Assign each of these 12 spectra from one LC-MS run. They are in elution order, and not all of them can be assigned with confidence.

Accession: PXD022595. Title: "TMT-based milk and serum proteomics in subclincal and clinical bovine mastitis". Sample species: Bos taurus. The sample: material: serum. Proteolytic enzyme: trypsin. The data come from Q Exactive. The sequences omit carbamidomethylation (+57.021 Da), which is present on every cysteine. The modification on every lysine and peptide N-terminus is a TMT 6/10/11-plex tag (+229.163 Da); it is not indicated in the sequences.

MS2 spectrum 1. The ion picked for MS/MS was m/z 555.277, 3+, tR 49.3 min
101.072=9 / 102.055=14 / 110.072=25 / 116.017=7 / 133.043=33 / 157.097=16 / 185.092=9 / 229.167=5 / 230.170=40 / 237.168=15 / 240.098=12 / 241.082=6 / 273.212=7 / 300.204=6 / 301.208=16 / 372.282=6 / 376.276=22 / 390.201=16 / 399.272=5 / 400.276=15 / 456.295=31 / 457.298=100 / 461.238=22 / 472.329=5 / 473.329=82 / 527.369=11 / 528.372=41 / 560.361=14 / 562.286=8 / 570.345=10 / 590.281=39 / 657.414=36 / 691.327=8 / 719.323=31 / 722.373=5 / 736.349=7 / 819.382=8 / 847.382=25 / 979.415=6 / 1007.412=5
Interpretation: CAEEQCPSPK (99%)
Peak labels:
| m/z | ion |
|---|---|
| 101.072 | imm Q |
| 102.055 | imm E |
| 133.043 | imm C(cam) |
| 157.097 | internal PS-CO |
| 185.092 | internal PS |
| 230.170 | cleaved tag |
| 237.168 | y2 2+ |
| 376.276 | y1 |
| 390.201 | b1 |
| 461.238 | b2 |
| 473.329 | y2 |
| 560.361 | y3 |
| 562.286 | a3 |
| 590.281 | b3 |
| 657.414 | y4 |
| 691.327 | a4 |
| 719.323 | b4 |
| 819.382 | a5 |
| 847.382 | b5 |
| 979.415 | a6 |
| 1007.412 | b6 |

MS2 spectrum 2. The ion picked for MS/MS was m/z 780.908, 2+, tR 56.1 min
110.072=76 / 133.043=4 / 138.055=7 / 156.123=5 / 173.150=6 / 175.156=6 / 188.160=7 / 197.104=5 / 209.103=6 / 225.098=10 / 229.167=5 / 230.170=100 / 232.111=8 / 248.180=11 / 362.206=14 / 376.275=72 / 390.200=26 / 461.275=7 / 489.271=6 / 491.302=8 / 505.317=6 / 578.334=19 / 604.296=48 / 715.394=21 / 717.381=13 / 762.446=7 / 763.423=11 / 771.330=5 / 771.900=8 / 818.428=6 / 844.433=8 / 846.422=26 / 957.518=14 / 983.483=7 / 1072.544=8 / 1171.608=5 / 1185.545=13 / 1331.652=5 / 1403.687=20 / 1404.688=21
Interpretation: CVDLEHSDK (99%)
Peak labels:
| m/z | ion |
|---|---|
| 110.072 | imm H |
| 133.043 | imm C(cam) |
| 197.104 | internal HS-CO |
| 225.098 | internal HS |
| 230.170 | cleaved tag |
| 362.206 | a1 |
| 376.275 | y1 |
| 390.200 | b1 |
| 461.275 | a2 |
| 489.271 | b2 |
| 491.302 | y2 |
| 578.334 | y3 |
| 604.296 | b3 |
| 715.394 | y4 |
| 717.381 | b4 |
| 771.900 | precursor-H2O 2+ |
| 818.428 | a5 |
| 844.433 | y5 |
| 846.422 | b5 |
| 957.518 | y6 |
| 983.483 | b6 |
| 1072.544 | y7 |
| 1171.608 | y8 |
| 1185.545 | b8 |

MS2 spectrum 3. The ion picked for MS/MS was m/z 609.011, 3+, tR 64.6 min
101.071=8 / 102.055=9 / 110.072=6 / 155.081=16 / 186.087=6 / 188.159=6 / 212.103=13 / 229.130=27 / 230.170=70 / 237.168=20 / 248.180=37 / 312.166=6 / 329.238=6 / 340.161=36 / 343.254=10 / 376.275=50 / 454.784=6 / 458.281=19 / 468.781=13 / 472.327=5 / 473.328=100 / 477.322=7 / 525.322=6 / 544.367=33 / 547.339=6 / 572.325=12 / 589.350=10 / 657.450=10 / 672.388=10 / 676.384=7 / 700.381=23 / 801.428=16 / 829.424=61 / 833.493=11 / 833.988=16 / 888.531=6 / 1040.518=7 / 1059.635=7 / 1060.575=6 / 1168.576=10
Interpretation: LDNQEPGGQIAPK (99%)
Peak labels:
| m/z | ion |
|---|---|
| 101.071 | imm Q |
| 102.055 | imm E |
| 155.081 | internal PG |
| 186.087 | internal GQ |
| 212.103 | internal PGG |
| 230.170 | cleaved tag |
| 237.168 | y2 2+ |
| 340.161 | internal PGGQ |
| 343.254 | b1 |
| 376.275 | y1 |
| 458.281 | b2 |
| 473.328 | y2 |
| 544.367 | y3 |
| 572.325 | b3 |
| 657.450 | y4 |
| 672.388 | a4 |
| 700.381 | b4 |
| 801.428 | a5 |
| 829.424 | b5 |
| 1040.518 | b8 |
| 1168.576 | b9 |

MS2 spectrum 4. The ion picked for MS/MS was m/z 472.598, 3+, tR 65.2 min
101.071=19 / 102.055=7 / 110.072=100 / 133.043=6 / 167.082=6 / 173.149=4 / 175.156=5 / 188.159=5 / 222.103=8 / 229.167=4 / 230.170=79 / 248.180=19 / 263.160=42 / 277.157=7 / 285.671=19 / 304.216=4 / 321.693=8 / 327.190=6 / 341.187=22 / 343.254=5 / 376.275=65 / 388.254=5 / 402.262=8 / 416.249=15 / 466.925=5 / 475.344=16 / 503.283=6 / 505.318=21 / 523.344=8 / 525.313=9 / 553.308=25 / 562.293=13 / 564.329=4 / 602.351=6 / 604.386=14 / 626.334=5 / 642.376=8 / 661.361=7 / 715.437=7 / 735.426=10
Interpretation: WHQMEVK (99%)
Peak labels:
| m/z | ion |
|---|---|
| 101.071 | imm Q |
| 102.055 | imm E |
| 110.072 | imm H |
| 230.170 | cleaved tag |
| 277.157 | b2 2+ |
| 341.187 | b3 2+ |
| 376.275 | y1 |
| 388.254 | a1 |
| 416.249 | b1 |
| 466.925 | precursor-NH3 3+ |
| 475.344 | y2 |
| 525.313 | a2 |
| 553.308 | b2 |
| 604.386 | y3 |
| 735.426 | y4 |

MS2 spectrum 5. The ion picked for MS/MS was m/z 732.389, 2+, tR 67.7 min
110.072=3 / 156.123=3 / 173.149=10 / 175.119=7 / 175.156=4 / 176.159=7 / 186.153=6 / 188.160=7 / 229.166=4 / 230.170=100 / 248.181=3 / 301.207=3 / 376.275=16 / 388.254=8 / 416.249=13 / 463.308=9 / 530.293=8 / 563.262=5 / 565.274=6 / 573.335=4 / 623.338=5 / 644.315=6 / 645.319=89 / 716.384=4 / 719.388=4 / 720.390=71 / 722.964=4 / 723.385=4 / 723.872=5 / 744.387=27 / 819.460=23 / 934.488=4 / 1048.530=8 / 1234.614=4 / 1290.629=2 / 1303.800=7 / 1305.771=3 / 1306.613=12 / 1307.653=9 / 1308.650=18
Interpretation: WNDVPCSK (99%)
Peak labels:
| m/z | ion |
|---|---|
| 230.170 | cleaved tag |
| 376.275 | y1 |
| 388.254 | a1 |
| 416.249 | b1 |
| 463.308 | y2 |
| 530.293 | b2 |
| 623.338 | y3 |
| 645.319 | b3 |
| 720.390 | y4 |
| 723.385 | precursor-H2O 2+ |
| 723.872 | precursor-NH3 2+ |
| 744.387 | b4 |
| 819.460 | y5 |
| 934.488 | y6 |
| 1048.530 | y7 |

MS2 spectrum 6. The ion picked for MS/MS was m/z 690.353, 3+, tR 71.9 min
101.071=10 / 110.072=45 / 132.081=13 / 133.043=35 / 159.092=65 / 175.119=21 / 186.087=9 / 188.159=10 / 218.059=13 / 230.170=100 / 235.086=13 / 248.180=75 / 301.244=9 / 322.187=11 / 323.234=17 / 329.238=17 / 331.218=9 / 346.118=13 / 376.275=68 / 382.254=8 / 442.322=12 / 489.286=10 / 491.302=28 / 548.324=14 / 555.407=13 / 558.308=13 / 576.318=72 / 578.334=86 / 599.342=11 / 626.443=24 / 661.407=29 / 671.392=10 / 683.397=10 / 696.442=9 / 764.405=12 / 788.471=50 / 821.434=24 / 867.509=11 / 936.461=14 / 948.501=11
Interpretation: TTGSIVCGQDGWSDK (99%)
Peak labels:
| m/z | ion |
|---|---|
| 101.071 | imm Q |
| 133.043 | imm C(cam) |
| 159.092 | imm W |
| 186.087 | internal GQ |
| 218.059 | internal CG |
| 230.170 | cleaved tag |
| 331.218 | b1 |
| 346.118 | internal CGQ |
| 376.275 | y1 |
| 489.286 | b3 |
| 491.302 | y2 |
| 548.324 | a4 |
| 558.308 | b4-H2O |
| 576.318 | b4 |
| 578.334 | y3 |
| 671.392 | b5-H2O |
| 764.405 | y4 |
| 788.471 | b6 |
| 821.434 | y5 |
| 936.461 | y6 |
| 948.501 | b7 |

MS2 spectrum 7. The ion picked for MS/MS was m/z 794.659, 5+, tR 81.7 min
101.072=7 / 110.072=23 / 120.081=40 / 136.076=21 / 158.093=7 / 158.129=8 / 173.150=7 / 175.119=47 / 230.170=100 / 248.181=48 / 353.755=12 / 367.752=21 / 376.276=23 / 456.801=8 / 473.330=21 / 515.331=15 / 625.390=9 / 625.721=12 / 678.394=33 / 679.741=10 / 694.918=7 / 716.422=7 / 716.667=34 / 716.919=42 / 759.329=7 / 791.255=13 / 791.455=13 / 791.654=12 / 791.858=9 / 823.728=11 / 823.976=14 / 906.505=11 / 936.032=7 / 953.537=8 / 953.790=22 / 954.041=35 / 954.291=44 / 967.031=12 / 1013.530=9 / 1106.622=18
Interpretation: FKPTLSQQQKYPEKQDTVIDGSFIVR (45%); else FKPTLSQQQKYPEKQDTVLDGSFIVR (45%)
Leucine and isoleucine cannot be told apart here.
Peak labels (top candidate):
| m/z | ion |
|---|---|
| 101.072 | imm Q |
| 120.081 | imm F |
| 136.076 | imm Y |
| 158.093 | y1-NH3 |
| 175.119 | y1 |
| 230.170 | cleaved tag |
| 367.752 | b2 2+ |
| 625.390 | b10 3+ |
| 625.721 | b10 3+ isotope |
| 678.394 | y6 |
| 679.741 | b11 3+ |
| 694.918 | b8 2+ |
| 791.255 | precursor-NH3 5+ |
| 791.455 | precursor-NH3 5+ isotope |
| 791.654 | precursor-NH3 5+ 2nd isotope |
| 791.858 | precursor-NH3 5+ 3rd isotope |
| 906.505 | y8 |
| 967.031 | y15 2+ |
| 1106.622 | y10 |

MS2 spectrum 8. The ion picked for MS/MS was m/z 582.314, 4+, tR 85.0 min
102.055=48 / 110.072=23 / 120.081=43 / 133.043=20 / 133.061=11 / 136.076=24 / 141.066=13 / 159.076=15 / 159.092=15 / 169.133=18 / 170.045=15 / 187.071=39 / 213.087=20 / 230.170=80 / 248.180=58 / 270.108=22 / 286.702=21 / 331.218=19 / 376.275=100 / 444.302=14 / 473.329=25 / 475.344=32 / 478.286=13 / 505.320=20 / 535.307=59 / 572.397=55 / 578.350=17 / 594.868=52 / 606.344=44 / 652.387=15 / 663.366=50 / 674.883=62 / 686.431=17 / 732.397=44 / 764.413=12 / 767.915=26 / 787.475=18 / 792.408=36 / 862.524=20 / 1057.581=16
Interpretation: TFGAGEADCGLRPLFEK (99%)
Peak labels:
| m/z | ion |
|---|---|
| 102.055 | imm E |
| 120.081 | imm F |
| 133.043 | imm C(cam) |
| 159.076 | internal GE-CO |
| 187.071 | internal GE |
| 230.170 | cleaved tag |
| 331.218 | b1 |
| 376.275 | y1 |
| 478.286 | b2 |
| 505.320 | y2 |
| 535.307 | b3 |
| 578.350 | a4 |
| 594.868 | y8 2+ |
| 606.344 | b4 |
| 652.387 | y3 |
| 663.366 | b5 |
| 674.883 | y9 2+ |
| 732.397 | y10 2+ |
| 764.413 | a6 |
| 767.915 | y11 2+ |
| 792.408 | b6 |
| 862.524 | y5 |

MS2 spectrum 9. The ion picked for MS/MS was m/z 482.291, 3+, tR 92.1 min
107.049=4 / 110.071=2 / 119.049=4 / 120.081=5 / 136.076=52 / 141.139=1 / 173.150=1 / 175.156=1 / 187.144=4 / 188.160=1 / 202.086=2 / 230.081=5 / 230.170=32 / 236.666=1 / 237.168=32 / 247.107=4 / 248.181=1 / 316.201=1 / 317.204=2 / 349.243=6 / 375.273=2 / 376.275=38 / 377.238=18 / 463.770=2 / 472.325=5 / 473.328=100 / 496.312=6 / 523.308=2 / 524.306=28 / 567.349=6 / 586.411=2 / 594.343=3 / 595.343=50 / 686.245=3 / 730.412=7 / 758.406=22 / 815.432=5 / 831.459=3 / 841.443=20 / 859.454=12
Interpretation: FFAYTLPK (99%)
Peak labels:
| m/z | ion |
|---|---|
| 120.081 | imm F |
| 136.076 | imm Y |
| 230.170 | cleaved tag |
| 237.168 | y2 2+ |
| 349.243 | a1 |
| 376.275 | y1 |
| 377.238 | b1 |
| 473.328 | y2 |
| 496.312 | a2 |
| 524.306 | b2 |
| 567.349 | a3 |
| 586.411 | y3 |
| 595.343 | b3 |
| 730.412 | a4 |
| 758.406 | b4 |
| 831.459 | a5 |
| 841.443 | b5-H2O |
| 859.454 | b5 |

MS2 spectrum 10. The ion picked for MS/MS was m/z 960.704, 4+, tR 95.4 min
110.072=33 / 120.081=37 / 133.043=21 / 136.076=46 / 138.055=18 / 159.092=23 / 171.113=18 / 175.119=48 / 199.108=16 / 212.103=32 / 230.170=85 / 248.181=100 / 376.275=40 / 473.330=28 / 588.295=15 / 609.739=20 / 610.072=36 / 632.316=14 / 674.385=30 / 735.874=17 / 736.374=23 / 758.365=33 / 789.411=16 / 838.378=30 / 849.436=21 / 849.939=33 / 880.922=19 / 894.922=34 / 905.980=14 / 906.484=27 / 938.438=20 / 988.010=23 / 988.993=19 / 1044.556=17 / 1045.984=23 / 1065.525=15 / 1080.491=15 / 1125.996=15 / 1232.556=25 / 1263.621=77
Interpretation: CLGGEWSRPQDCISTNCVNLPTFEDAVLTDR (90%)
Peak labels:
| m/z | ion |
|---|---|
| 120.081 | imm F |
| 133.043 | imm C(cam) |
| 159.092 | imm W |
| 175.119 | y1 |
| 230.170 | cleaved tag |
| 588.295 | b8 2+ |
| 632.316 | y11 2+ |
| 674.385 | y6 |
| 758.365 | b11 2+ |
| 789.411 | y7 |
| 838.378 | b12 2+ |
| 894.922 | b13 2+ |
| 938.438 | b14 2+ |
| 1045.984 | b16 2+ |
| 1065.525 | y9 |
| 1125.996 | b17 2+ |
| 1232.556 | b19 2+ |
| 1263.621 | y11 |

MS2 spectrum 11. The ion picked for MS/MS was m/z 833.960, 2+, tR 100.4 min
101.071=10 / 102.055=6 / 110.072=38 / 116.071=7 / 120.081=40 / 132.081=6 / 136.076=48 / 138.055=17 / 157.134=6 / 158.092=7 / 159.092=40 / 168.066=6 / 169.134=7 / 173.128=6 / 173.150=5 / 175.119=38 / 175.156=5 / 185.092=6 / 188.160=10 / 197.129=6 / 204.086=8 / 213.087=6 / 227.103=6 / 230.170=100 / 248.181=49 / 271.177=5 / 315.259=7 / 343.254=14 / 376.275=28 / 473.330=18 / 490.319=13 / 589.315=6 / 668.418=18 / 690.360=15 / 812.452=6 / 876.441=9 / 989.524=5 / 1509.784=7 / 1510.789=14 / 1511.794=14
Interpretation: GGSASTWLTAFALR (90%)
Peak labels:
| m/z | ion |
|---|---|
| 120.081 | imm F |
| 158.092 | y1-NH3 |
| 159.092 | imm W |
| 175.119 | y1 |
| 230.170 | cleaved tag |
| 271.177 | y2-NH3 |
| 589.315 | b5 |
| 690.360 | b6 |
| 876.441 | b7 |
| 989.524 | b8 |

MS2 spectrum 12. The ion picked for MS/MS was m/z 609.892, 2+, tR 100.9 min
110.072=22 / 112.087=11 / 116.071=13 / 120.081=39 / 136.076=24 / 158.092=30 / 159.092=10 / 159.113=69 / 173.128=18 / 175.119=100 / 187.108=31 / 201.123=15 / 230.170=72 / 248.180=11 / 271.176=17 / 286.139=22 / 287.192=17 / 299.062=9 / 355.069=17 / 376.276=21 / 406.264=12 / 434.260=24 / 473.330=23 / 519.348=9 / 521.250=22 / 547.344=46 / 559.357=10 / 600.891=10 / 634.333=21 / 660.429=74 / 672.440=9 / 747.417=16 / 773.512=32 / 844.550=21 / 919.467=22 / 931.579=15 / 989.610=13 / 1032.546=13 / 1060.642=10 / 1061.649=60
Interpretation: GFLLLASLR (99%)
Peak labels:
| m/z | ion |
|---|---|
| 112.087 | imm R-NH3 |
| 120.081 | imm F |
| 158.092 | y1-NH3 |
| 173.128 | internal SL-CO |
| 175.119 | y1 |
| 201.123 | internal SL |
| 230.170 | cleaved tag |
| 271.176 | y2-NH3 |
| 287.192 | b1 |
| 406.264 | a2 |
| 434.260 | b2 |
| 519.348 | a3 |
| 547.344 | b3 |
| 559.357 | y5 |
| 600.891 | precursor-H2O 2+ |
| 660.429 | b4 |
| 672.440 | y6 |
| 773.512 | b5 |
| 844.550 | b6 |
| 931.579 | b7 |